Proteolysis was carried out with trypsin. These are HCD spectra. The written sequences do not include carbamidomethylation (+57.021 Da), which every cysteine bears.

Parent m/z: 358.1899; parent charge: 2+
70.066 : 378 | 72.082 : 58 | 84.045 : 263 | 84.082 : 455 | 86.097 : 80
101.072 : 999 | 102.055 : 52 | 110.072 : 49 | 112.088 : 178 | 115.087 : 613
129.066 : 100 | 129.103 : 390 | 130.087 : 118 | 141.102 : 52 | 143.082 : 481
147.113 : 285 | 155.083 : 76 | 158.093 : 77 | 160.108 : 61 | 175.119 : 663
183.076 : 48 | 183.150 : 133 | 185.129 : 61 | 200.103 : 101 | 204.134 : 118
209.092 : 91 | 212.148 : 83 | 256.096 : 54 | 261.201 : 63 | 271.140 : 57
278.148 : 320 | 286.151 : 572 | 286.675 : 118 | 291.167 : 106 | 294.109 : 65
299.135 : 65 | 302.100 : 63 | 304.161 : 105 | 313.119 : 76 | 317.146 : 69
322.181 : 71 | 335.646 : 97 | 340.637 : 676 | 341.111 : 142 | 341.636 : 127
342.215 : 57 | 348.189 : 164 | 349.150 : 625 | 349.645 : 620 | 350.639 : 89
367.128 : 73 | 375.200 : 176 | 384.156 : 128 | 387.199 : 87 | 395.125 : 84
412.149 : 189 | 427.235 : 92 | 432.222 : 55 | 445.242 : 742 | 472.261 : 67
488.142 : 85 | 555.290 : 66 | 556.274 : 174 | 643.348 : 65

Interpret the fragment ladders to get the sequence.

At charge 2+, a precursor m/z of 358.1899 gives a neutral mass of 714.365 Da.

y ladder, read from the C-terminal end, beginning with water plus a proton (19.018):
y1 147.113: +128.095 = K
y2 204.134: +57.021 = G
y3 291.167: +87.033 = S
y4 348.189: +57.022 = G
y5 445.242: +97.053 = P
Remainder from the last y ion to MH+: 270.13 = perhaps N + R (order unknown)

b series read N-terminus first; origin at a proton (1.007):
b2 143.082: +142.075 = a mass that would fit A + A
b3 271.140: +128.058 = Q

That gives <gap 142.075>QPGSGK; these steps do not settle the rest.

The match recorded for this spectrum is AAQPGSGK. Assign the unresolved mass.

142.075 = AA (calculated 142.074)
The whole peptide comes to 714.366 Da, against 714.365 measured.

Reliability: 99%
Peak identities: 147.113 y1 +K, 204.134 y2 +G, 291.167 y3 +S, 348.189 y4 +G, 445.242 y5 +P, 143.082 b2 +AA, 271.140 b3 +Q, 129.103 y1-H2O, 130.087 y1-NH3, 427.235 y5-H2O, 555.290 y6-H2O, 556.274 y6-NH3, 278.148 y6-H2O^2, 115.087 a2, 299.135 PGSG internal, 70.066 immonium P, 84.045 immonium Q-NH3, 84.082 immonium K-NH3, 101.072 immonium Q